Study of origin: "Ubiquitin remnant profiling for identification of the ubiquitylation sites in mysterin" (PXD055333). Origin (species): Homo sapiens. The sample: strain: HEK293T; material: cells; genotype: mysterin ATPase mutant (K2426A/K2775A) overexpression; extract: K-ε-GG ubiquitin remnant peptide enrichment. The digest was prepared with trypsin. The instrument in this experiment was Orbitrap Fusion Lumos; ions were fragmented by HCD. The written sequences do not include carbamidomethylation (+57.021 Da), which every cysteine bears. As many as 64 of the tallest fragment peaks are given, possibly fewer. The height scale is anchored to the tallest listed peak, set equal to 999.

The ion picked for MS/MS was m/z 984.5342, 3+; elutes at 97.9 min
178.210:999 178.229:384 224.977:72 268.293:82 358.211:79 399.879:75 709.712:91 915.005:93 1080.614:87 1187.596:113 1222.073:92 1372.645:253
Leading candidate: LK(+114.04)NTGLLLLSEVALGQCNELLEANPK
Conf.: possible
Measured neutral mass: 2950.581 Da
Fragment ions: y12 at 1372.645 | y10 at 1187.596 | y3 at 358.211